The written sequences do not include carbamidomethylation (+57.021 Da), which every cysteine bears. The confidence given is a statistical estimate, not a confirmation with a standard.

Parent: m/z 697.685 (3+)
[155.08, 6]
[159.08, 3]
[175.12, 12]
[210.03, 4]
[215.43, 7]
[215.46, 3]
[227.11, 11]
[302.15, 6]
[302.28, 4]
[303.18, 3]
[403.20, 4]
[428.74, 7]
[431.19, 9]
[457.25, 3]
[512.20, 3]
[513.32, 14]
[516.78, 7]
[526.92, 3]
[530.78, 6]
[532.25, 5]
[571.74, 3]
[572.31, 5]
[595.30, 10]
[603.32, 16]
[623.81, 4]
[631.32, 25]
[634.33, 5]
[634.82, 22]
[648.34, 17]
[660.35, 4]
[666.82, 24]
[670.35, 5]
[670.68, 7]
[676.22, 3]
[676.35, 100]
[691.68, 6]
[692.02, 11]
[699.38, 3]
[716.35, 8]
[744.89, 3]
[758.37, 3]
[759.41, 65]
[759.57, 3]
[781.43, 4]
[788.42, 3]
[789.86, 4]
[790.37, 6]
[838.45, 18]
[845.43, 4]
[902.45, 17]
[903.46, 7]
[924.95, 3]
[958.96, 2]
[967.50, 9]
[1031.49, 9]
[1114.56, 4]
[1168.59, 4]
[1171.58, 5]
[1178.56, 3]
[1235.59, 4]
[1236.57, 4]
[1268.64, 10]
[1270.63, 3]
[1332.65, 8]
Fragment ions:
ion	m/z
y(1)	175.12
y(2)	303.18
y(4)	513.32
y(5)	660.35
y(7)	845.43
y(8)	902.45
y(9)	1031.49
y(10)	1178.56
y(11)	1235.59
y(12)	1332.65
y(12)^2	666.82
b(6)	532.25
b(7)	631.32
b(8)	759.41
b(9)^2	428.74
b(10)^2	457.25
b(11)^2	530.78
b(12)^2	595.30
b(13)^2	623.81
b(15)^2	716.35
b(16)^2	789.86
b(19)^2	958.96
y(7)-CH4SO	781.43
y(9)-CH4SO	967.50
y(10)-CH4SO	1114.56
y(12)-CH4SO	1268.64
y(12)-CH4SO^2	634.82
b(2)-NH3	227.11
b(9)-H2O	838.45
b(12)-H2O	1171.58
a(7)	603.32
parent-CH4SO^3	676.35
parent-H2O^3	691.68
parent-NH3^3	692.02
internal PG	155.08
internal PGF	302.15
internal PGFE	431.19
Candidates:
1) SRSGGSVKPGFEGGQM[Oxidation]PLQR (confidence 99%)
Chemical formula: C87H143N29O29S
Calculated mass: 2090.0327 Da
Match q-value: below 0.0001
Observed mass: 2090.033 Da

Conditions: Proteins were proteolysed with trypsin. Recorded with HCD fragmentation (instrument: Q Exactive HF-X).